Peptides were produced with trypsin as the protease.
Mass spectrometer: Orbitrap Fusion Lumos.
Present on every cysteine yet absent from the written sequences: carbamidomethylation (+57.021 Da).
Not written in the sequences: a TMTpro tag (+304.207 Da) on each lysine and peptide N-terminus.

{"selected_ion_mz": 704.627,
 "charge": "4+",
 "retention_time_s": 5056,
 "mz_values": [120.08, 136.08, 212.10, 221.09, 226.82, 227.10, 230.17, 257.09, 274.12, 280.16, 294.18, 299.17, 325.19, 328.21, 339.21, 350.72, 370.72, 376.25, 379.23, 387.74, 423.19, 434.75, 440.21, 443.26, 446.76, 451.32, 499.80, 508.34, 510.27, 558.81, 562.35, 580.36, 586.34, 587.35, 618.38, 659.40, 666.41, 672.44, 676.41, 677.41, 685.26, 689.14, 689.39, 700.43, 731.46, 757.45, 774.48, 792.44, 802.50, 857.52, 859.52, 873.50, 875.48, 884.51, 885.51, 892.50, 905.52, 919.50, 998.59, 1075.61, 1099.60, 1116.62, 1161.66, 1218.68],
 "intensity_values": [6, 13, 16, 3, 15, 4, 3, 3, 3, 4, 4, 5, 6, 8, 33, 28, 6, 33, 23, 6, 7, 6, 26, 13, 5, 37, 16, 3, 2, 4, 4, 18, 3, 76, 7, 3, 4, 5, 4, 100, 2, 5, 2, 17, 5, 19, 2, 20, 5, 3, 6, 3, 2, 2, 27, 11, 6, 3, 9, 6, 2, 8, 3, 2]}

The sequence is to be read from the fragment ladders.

For the precursor at m/z 704.627 in charge state 4+, the neutral mass is 2814.479 Da.

Reading the y ions from the C-terminus, with water plus a proton (19.018) as the start:
y1 451.32: +432.30 = K(+304.21)
y2 580.36: +129.04 = E
y3 677.41: +97.05 = P
y4 792.44: +115.03 = D
y5 905.52: +113.08 = L/I
y7 1116.62: +211.10 = a mass that would fit N + P
Step from the last y ion to MH+: 1698.87 = an unresolved gap

b-ion ladder, read starting at the N-terminus, from a single proton (1.007):
b1 376.25: +375.24 = A with the terminal +304.21
b3 587.35: +211.10 = a mass that would fit N + P
b4 700.43: +113.08 = L/I
b5 757.45: +57.02 = G
b6 885.51: +128.06 = Q
b7 998.59: +113.08 = L/I
b8 1161.66: +163.07 = Y
b9 1218.68: +57.02 = G

From b 1218.68, y 1116.62 and the neutral mass: 481.19 = an unresolved gap

So far the sequence reads A(211.10 Da)LGQLYG(481.19 Da)(211.10 Da)LDPEK, with masses in place of the unread parts. L stands for leucine or isoleucine, which have the same mass.

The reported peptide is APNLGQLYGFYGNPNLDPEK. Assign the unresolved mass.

PN weighs 211.096, for the gap of 211.10.
FYGN weighs 481.196, for the gap of 481.19.
PN weighs 211.096, for the gap of 211.10.
Whole peptide: calculated 2814.484 Da, measured 2814.479.

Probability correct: 99%
Assignments: 677.41 -> y_3, 587.35 -> b_3, 451.32 -> y_1, 376.25 -> b_1, 339.21 -> y_3++, 885.51 -> b_6, 440.21 -> PNLD internal, 792.44 -> y_4, 757.45 -> b_5, 580.36 -> y_2, 700.43 -> b_4, 212.10 -> PN internal, 136.08 -> imm. Y, 998.59 -> b_7, 1116.62 -> y_7, 120.08 -> imm. F, 325.19 -> PNL internal, 905.52 -> y_5, 299.17 -> LGQ internal, 672.44 -> a_4, 558.81 -> y_7++, 227.10 -> PE internal, 562.35 -> y_2-H2O, 1161.66 -> b_8, 659.40 -> y_3-H2O, 221.09 -> YG internal, 1218.68 -> b_9, 510.27 -> PNLGQ internal, 1099.60 -> y_7-NH3